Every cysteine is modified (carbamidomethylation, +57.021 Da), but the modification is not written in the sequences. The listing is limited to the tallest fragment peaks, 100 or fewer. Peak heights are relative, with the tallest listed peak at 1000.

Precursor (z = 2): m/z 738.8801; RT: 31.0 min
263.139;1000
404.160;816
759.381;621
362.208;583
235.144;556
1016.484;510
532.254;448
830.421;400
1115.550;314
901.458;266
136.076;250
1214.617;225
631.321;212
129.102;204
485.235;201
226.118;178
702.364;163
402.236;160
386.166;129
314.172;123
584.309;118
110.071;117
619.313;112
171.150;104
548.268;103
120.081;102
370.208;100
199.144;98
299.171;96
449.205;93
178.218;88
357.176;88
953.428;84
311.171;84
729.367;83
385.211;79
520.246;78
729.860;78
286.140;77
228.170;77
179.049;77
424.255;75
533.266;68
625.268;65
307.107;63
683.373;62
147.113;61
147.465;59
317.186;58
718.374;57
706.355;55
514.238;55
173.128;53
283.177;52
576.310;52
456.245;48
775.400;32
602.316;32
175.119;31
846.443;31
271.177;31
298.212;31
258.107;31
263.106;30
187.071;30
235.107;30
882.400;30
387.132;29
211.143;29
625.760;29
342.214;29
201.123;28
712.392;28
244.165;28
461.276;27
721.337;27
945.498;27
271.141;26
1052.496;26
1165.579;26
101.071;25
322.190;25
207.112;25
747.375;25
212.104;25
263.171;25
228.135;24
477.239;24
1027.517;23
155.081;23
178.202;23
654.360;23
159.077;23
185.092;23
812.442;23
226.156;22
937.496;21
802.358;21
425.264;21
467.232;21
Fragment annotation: y1 179.049, y2 307.107, y3 404.160, y4 532.254, y5 631.321, y6 702.364, y7 759.381, y8 830.421, y9 901.458, y10 1016.484, y11 1115.550, y12 1214.617, b2 263.139, b3 362.208, b4 461.276, b5 576.310, b7 718.374, b8 775.400, b9 846.443, b10 945.498, y3-NH3 387.132, y4-H2O 514.238, a2 235.144, DA-CO internal 159.077, VV-CO internal 171.150, DA internal 187.071, VV internal 199.144, PQ internal 226.118, KP internal 226.156, GAV internal 228.135, VK internal 228.170, DAA internal 258.107, AAGA internal 271.141, VDA internal 286.140, VVV internal 298.212, AGAV internal 299.171, VVD internal 314.172, VDAA internal 357.176, VVDA internal 385.211, imm Q 101.071, imm Y 136.076, y4 iso1 533.266
Peptide matches: {"YVVVDAAGAVKPQC": 0.99}
PTMs: only the fixed ones; Molecular formula: C65H105N17O20S; Calculated monoisotopic mass: 1475.7443 Da; Error: +0.9 ppm; Intensity explained: 71%; Neutral mass: 1475.746 Da; Specificity: one end was not made by the enzyme; Residues whose order the peaks leave open: Y1-V2

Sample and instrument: Sample details: run type: standard; material: synthetic tryptic peptide pool. The mass spectrometer used was Orbitrap Fusion ETD, with HCD as the fragmentation method. These are synthetic peptides, not a digest.